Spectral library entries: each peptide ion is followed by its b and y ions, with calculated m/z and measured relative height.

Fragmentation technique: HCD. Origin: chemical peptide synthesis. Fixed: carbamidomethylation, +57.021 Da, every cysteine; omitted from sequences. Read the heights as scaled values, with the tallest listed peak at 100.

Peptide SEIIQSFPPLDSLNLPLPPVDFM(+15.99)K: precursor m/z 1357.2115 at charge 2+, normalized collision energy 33
147.1128   10 [y1], 217.0819   33 [b2], 294.1482   5 [y2],
330.1660   50 [b3], 441.2166   6 [y3], 443.2500   10 [b4],
556.2436   8 [y4], 571.3086   3 [b5], 658.3406   4 [b6],
752.3647   9 [y6], 801.4158   3 [y14++], 849.4175   100 [y7],
955.0106   14 [y17++], 1059.5543   28 [y9], 1172.6384   9 [y10],
1286.6813   3 [y11], 1313.6954   12 [y23++], 1486.7974   3 [y13],
1909.0139   9 [y17]

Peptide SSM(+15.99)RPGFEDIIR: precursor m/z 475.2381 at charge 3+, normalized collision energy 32
175.0713   29 [b2], 175.1190   100 [y1], 201.1472   2 [y3++],
239.6076   4 [b4++], 288.2030   37 [y2], 323.1819   1 [y5++],
390.1789   12 [b7++], 396.7162   2 [y6++], 401.2871   20 [y3],
425.2269   3 [y7++], 473.7533   3 [y8++], 478.2079   3 [b4],
512.2136   4 [b9++], 516.3140   26 [y4], 551.8038   18 [y9++],
625.3215   40 [y10++], 632.2820   7 [b6], 645.3566   17 [y5],
668.8375   16 [y11++], 792.4250   2 [y6], 849.4465   2 [y7],
946.4993   8 [y8], 1023.4200   2 [b9]

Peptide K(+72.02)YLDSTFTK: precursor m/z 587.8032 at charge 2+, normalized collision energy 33
147.1128   13 [y1], 248.1605   23 [y2], 364.1867   27 [b2],
395.2289   21 [y3], 477.2708   11 [b3], 496.2766   8 [y4],
583.3086   30 [y5], 592.2977   4 [b4], 698.3356   37 [y6],
811.4196   100 [y7], 974.4829   51 [y8]

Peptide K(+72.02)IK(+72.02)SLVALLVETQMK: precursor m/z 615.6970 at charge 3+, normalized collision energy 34
147.1128   13 [y1], 278.1533   20 [y2], 314.2074   15 [b2],
406.2119   8 [y3], 407.2577   21 [b6++], 442.7762   10 [b7++],
499.3182   8 [b8++], 507.2596   38 [y4], 514.3235   24 [b3],
601.3555   14 [b4], 636.3021   56 [y5], 714.4396   28 [b5],
735.3705   100 [y6], 766.4418   4 [y13++], 813.5081   26 [b6],
848.4546   52 [y7], 884.5452   46 [b7], 961.5387   12 [y8],
997.6292   12 [b8], 1032.5758   11 [y9]

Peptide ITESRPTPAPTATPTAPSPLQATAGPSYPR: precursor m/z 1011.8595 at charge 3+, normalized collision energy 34
175.1190   11 [y1], 215.1390   7 [b2], 272.1717   16 [y2],
435.2350   4 [y3], 477.2562   3 [b9++], 576.3064   3 [b11++],
587.3148   9 [b5], 611.8250   5 [b12++], 619.3198   13 [y5],
629.3329   13 [y12++], 676.3413   33 [y6], 721.3754   12 [y14++],
747.3784   15 [y7], 756.8939   5 [y15++], 785.4152   9 [b7],
848.4261   30 [y8], 855.9441   4 [y17++], 919.4632   39 [y9],
937.4863   3 [b19++], 953.5051   37 [b9], 1047.5217   32 [y10],
1151.6055   6 [b11], 1160.6058   7 [y11], 1222.6426   16 [b12],
1257.6586   33 [y12], 1323.6903   47 [b13], 1344.6907   11 [y13],
1345.6985   10 [y27++], 1441.7434   100 [y14], 1512.7805   12 [y15],
1521.7908   7 [b15], 1592.8279   23 [b16], 1710.8810   18 [y17],
1776.9126   5 [b18]

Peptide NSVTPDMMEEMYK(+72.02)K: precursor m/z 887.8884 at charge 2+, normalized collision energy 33
147.1128   10 [y1], 202.0822   45 [b2], 301.1506   57 [b3],
347.2289   25 [y2], 402.1983   27 [b4], 510.2922   19 [y3],
641.3327   22 [y4], 687.2929   12 [y10++], 737.8168   4 [y11++],
770.3753   17 [y5], 899.4179   19 [y6], 1030.4584   20 [y7],
1161.4989   22 [y8], 1276.5258   14 [y9], 1373.5786   100 [y10],
1474.6262   32 [y11], 1573.6947   4 [y12]

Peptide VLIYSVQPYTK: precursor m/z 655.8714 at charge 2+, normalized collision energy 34
147.1128   98 [y1], 213.1598   100 [b2], 248.1605   63 [y2],
326.2438   8 [b3], 489.3072   10 [b4], 508.2766   95 [y4],
735.4036   9 [y6], 822.4356   16 [y7], 985.4989   27 [y8]

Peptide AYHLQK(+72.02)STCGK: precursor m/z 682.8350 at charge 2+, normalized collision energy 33
147.1128   11 [y1], 204.1343   28 [y2], 235.1077   3 [b2],
372.1666   100 [b3], 450.7323   2 [b7++], 485.2507   22 [b4],
613.3093   15 [b5], 813.4254   17 [b6], 900.4574   3 [b7],
1001.5051   4 [b8], 1218.5571   3 [b10]